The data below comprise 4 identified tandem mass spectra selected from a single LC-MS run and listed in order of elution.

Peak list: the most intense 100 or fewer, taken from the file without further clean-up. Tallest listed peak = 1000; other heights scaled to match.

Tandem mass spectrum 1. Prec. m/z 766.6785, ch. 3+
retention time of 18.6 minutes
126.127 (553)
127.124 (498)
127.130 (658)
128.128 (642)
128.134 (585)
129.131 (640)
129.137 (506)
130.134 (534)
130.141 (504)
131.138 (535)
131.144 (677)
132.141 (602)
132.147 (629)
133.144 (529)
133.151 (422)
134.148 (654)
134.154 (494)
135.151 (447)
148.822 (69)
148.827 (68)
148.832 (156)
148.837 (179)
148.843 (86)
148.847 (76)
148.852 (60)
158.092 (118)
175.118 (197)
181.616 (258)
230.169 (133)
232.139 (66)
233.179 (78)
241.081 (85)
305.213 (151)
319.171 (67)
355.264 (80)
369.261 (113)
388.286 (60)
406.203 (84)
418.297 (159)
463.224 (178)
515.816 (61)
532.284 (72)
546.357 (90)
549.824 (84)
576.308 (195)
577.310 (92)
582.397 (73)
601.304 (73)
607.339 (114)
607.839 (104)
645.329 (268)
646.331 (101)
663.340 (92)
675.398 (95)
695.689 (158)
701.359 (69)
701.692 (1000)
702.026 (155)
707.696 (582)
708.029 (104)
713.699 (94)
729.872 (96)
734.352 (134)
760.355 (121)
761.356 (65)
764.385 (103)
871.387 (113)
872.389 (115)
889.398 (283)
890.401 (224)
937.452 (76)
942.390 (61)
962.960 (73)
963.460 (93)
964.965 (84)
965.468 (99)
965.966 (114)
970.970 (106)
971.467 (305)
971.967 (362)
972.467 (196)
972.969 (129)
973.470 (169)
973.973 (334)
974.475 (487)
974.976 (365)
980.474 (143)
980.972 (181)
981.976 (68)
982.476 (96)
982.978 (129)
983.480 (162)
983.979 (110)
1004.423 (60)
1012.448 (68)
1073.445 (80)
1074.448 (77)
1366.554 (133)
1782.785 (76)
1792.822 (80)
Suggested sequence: [+304.2071]-K[+304.2071]YES[+79.9663]DEDS[+79.9663]LGSSGR (high)
Interpreted peaks:
m/z 126.13: reporter ion
m/z 127.12: reporter ion
m/z 127.13: reporter ion
m/z 128.13: reporter ion
m/z 128.13: reporter ion
m/z 129.13: reporter ion
m/z 129.14: reporter ion
m/z 130.13: reporter ion
m/z 130.14: reporter ion
m/z 131.14: reporter ion
m/z 131.14: reporter ion
m/z 132.14: reporter ion
m/z 132.15: reporter ion
m/z 133.14: reporter ion
m/z 133.15: reporter ion
m/z 134.15: reporter ion
m/z 134.15: reporter ion
m/z 135.15: reporter ion
m/z 158.09: y1-17
m/z 175.12: y1
m/z 232.14: y2
m/z 305.21: intact tag
m/z 319.17: y3
m/z 369.26: b1^2
m/z 406.20: y4
m/z 463.22: y5
m/z 549.82: b4-98^2
m/z 576.31: y6
m/z 577.31: y6 iso1
m/z 607.34: b5-98^2
m/z 607.84: b5-98^2 iso1
m/z 645.33: y7-98
m/z 646.33: y7-98 iso1
m/z 760.36: y8-98
m/z 761.36: y8-98 iso1
m/z 889.40: y9-98
m/z 890.40: y9-98 iso1
m/z 1004.42: y10-98

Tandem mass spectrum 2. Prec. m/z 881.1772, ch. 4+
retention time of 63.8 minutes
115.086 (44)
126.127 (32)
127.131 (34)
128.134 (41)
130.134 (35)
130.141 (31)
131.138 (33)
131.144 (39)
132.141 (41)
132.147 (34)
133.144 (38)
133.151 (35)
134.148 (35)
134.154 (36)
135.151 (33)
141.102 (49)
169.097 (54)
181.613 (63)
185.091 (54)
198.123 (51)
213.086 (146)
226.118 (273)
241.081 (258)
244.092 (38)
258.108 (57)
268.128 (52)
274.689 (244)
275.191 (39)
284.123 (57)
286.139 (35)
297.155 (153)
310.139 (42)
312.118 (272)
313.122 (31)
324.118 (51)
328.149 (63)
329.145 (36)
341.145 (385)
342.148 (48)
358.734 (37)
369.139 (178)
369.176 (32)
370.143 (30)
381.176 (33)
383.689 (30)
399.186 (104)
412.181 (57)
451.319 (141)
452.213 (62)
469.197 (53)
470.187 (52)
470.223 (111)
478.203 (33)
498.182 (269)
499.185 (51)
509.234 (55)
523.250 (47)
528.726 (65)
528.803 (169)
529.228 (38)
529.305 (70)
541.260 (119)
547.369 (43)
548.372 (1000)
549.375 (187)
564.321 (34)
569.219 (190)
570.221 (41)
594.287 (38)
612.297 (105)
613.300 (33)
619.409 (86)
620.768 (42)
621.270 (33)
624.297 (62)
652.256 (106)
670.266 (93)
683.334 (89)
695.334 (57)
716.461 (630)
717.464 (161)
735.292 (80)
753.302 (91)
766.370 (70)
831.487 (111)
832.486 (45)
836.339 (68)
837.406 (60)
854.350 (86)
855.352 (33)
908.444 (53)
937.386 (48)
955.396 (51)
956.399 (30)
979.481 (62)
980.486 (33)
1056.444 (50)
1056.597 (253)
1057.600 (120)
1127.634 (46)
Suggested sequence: [+42.0106]-S[+79.9663]EAGEATTTTTTTLPQAPTEAAAAAPQDPAPK[+304.2071] (fairly high)
Interpreted peaks:
m/z 126.13: reporter ion
m/z 127.13: reporter ion
m/z 128.13: reporter ion
m/z 130.13: reporter ion
m/z 130.14: reporter ion
m/z 131.14: reporter ion
m/z 131.14: reporter ion
m/z 132.14: reporter ion
m/z 132.15: reporter ion
m/z 133.14: reporter ion
m/z 133.15: reporter ion
m/z 134.15: reporter ion
m/z 134.15: reporter ion
m/z 135.15: reporter ion
m/z 141.10: int AP-28
m/z 169.10: int AP
m/z 185.09: int DP-28
m/z 198.12: int PQ-28
m/z 213.09: int DP
m/z 226.12: int PQ
m/z 241.08: b2-98
m/z 244.09: int QD
m/z 258.11: int EAG
m/z 274.69: y2^2
m/z 275.19: y2^2 iso1
m/z 284.12: int DPA
m/z 297.16: int PQA
m/z 310.14: int PTE-18
m/z 312.12: b3-98
m/z 313.12: b3-98 iso1
m/z 328.15: int PTE
m/z 329.15: int AGEA
m/z 341.15: int PQD
m/z 342.15: int PQD iso1
m/z 358.73: y4^2
m/z 369.14: b4-98
m/z 370.14: b4-98 iso1
m/z 381.18: int DPAP
m/z 399.19: int APTE
m/z 412.18: int APQD
m/z 451.32: y1
m/z 470.22: int PTEAA
m/z 498.18: b5-98
m/z 499.19: b5-98 iso1
m/z 509.23: int PQDPA
m/z 528.80: y7^2
m/z 529.31: y7^2 iso1
m/z 541.26: int PTEAAA
m/z 548.37: y2
m/z 549.38: y2 iso1
m/z 564.32: y8^2
m/z 569.22: b6-98
m/z 570.22: b6-98 iso1
m/z 619.41: y3
m/z 624.30: int PQAPTE
m/z 670.27: b7-98
m/z 716.46: y4
m/z 717.46: y4 iso1
m/z 831.49: y5
m/z 832.49: y5 iso1
m/z 1056.60: y7
m/z 1057.60: y7 iso1
m/z 1127.63: y8

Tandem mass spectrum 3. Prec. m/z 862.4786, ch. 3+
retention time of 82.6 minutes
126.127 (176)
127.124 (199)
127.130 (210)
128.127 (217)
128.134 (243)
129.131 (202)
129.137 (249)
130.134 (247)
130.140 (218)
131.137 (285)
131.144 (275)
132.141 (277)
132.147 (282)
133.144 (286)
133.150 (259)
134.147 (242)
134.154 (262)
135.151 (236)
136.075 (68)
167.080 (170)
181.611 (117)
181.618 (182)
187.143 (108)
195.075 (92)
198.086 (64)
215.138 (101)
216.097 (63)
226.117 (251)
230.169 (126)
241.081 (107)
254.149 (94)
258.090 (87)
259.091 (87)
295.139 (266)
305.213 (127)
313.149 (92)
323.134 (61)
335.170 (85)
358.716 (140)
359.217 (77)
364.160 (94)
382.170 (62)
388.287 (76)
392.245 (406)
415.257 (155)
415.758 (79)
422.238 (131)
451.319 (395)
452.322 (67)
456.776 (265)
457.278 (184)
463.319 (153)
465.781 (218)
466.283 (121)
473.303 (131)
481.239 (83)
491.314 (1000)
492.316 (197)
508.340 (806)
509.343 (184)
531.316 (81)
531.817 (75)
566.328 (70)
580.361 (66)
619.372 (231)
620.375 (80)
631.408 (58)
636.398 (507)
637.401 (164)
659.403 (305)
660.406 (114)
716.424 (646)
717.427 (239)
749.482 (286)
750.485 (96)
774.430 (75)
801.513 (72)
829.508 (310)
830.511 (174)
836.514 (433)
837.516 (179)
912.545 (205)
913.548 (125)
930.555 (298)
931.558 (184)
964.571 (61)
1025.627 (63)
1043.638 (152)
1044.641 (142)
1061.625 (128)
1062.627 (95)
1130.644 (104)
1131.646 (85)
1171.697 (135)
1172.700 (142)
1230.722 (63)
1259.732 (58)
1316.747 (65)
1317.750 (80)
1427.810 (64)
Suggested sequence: [+304.2071]-SVPAGLTLQSVS[+79.9663]PQSLQGK[+304.2071] (high)
Interpreted peaks:
m/z 126.13: reporter ion
m/z 127.12: reporter ion
m/z 127.13: reporter ion
m/z 128.13: reporter ion
m/z 128.13: reporter ion
m/z 129.13: reporter ion
m/z 129.14: reporter ion
m/z 130.13: reporter ion
m/z 130.14: reporter ion
m/z 131.14: reporter ion
m/z 131.14: reporter ion
m/z 132.14: reporter ion
m/z 132.15: reporter ion
m/z 133.14: reporter ion
m/z 133.15: reporter ion
m/z 134.15: reporter ion
m/z 134.15: reporter ion
m/z 135.15: reporter ion
m/z 187.14: int LT-28
m/z 198.09: int QS-18
m/z 215.14: int LT
m/z 216.10: int QS
m/z 226.12: int PQ
m/z 295.14: int PQS-18
m/z 305.21: intact tag
m/z 313.15: int PQS
m/z 392.25: b1
m/z 451.32: y1
m/z 452.32: y1 iso1
m/z 463.32: a2
m/z 473.30: b2-18
m/z 491.31: b2
m/z 492.32: b2 iso1
m/z 508.34: y2
m/z 509.34: y2 iso1
m/z 531.32: y7^2
m/z 531.82: y7^2 iso1
m/z 619.37: y3-17
m/z 620.38: y3-17 iso1
m/z 631.41: a4
m/z 636.40: y3
m/z 637.40: y3 iso1
m/z 659.40: b4
m/z 660.41: b4 iso1
m/z 716.42: b5
m/z 717.43: b5 iso1
m/z 749.48: y4
m/z 750.49: y4 iso1
m/z 801.51: a6
m/z 829.51: b6
m/z 830.51: b6 iso1
m/z 836.51: y5
m/z 837.52: y5 iso1
m/z 912.55: b7-18
m/z 913.55: b7-18 iso1
m/z 930.56: b7
m/z 931.56: b7 iso1
m/z 964.57: y6
m/z 1025.63: b8-18
m/z 1043.64: b8
m/z 1044.64: b8 iso1
m/z 1061.63: y7
m/z 1062.63: y7 iso1
m/z 1130.64: y8-98
m/z 1131.65: y8-98 iso1
m/z 1171.70: b9
m/z 1172.70: b9 iso1
m/z 1316.75: y10-98
m/z 1317.75: y10-98 iso1

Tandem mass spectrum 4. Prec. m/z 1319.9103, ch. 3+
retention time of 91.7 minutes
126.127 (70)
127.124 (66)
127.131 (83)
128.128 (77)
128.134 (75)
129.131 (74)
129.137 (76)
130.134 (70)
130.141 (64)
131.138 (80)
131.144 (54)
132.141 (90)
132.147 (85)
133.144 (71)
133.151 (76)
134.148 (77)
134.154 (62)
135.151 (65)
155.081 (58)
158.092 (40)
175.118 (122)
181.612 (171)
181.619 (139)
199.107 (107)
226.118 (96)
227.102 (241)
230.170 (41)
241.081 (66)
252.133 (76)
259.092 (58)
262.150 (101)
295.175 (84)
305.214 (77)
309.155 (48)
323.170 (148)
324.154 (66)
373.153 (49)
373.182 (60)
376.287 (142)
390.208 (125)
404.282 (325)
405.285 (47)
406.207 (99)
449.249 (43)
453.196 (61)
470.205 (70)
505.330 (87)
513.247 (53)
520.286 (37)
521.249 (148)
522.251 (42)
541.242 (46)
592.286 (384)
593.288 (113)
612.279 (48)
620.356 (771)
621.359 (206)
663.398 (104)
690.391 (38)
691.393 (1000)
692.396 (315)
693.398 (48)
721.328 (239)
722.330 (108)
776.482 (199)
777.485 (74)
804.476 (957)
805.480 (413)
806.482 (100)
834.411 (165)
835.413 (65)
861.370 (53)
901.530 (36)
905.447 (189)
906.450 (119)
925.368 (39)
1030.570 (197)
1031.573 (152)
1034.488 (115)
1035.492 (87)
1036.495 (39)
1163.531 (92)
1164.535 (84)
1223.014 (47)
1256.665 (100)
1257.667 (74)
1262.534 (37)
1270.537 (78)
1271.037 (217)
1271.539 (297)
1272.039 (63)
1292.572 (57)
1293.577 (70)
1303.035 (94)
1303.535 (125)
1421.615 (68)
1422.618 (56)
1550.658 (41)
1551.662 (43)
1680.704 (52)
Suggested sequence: [+304.2071]-VTDALPEPEPPGAM[+15.9949]AAS[+79.9663]EDEEEEEEALEAMQSR (high)
Interpreted peaks:
m/z 126.13: reporter ion
m/z 127.12: reporter ion
m/z 127.13: reporter ion
m/z 128.13: reporter ion
m/z 128.13: reporter ion
m/z 129.13: reporter ion
m/z 129.14: reporter ion
m/z 130.13: reporter ion
m/z 130.14: reporter ion
m/z 131.14: reporter ion
m/z 131.14: reporter ion
m/z 132.14: reporter ion
m/z 132.15: reporter ion
m/z 133.14: reporter ion
m/z 133.15: reporter ion
m/z 134.15: reporter ion
m/z 134.15: reporter ion
m/z 135.15: reporter ion
m/z 155.08: int PG
m/z 158.09: y1-17
m/z 175.12: y1
m/z 199.11: int PE-28
m/z 226.12: int PGA
m/z 227.10: int PE
m/z 241.08: int EE-18
m/z 252.13: int PPG
m/z 259.09: int EE
m/z 262.15: y2
m/z 305.21: intact tag
m/z 323.17: int PPGA
m/z 324.15: int PEP
m/z 373.15: int PGAM[+15.9949]
m/z 373.18: y3-17
m/z 376.29: a1
m/z 390.21: y3
m/z 404.28: b1
m/z 405.29: b1 iso1
m/z 453.20: int PEPE
m/z 470.21: int PPGAM[+15.9949]
m/z 505.33: b2
m/z 521.25: y4
m/z 522.25: y4 iso1
m/z 541.24: int PPGAM[+15.9949]A
m/z 592.29: y5
m/z 593.29: y5 iso1
m/z 620.36: b3
m/z 621.36: b3 iso1
m/z 663.40: a4
m/z 691.39: b4
m/z 692.40: b4 iso1
m/z 693.40: b4 iso2
m/z 721.33: y6
m/z 722.33: y6 iso1
m/z 776.48: a5
m/z 777.49: a5 iso1
m/z 804.48: b5
m/z 805.48: b5 iso1
m/z 806.48: b5 iso2
m/z 834.41: y7
m/z 835.41: y7 iso1
m/z 901.53: b6
m/z 905.45: y8
m/z 906.45: y8 iso1
m/z 1030.57: b7
m/z 1031.57: b7 iso1
m/z 1034.49: y9
m/z 1035.49: y9 iso1
m/z 1036.50: y9 iso2
m/z 1163.53: y10
m/z 1164.54: y10 iso1
m/z 1256.67: b9
m/z 1257.67: b9 iso1
m/z 1292.57: y11
m/z 1293.58: y11 iso1
m/z 1421.62: y12
m/z 1422.62: y12 iso1
m/z 1550.66: y13
m/z 1551.66: y13 iso1

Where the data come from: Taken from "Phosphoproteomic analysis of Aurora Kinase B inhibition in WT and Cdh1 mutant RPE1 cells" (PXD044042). Origin (species): Homo sapiens. Recorded for this sample: strain: RPE1; material: cells; tmt mix: wild type and Cdh1 mutant, barasertib and untreated. Enzyme: trypsin. Fragmentation by HCD; spectra measured on Orbitrap Eclipse.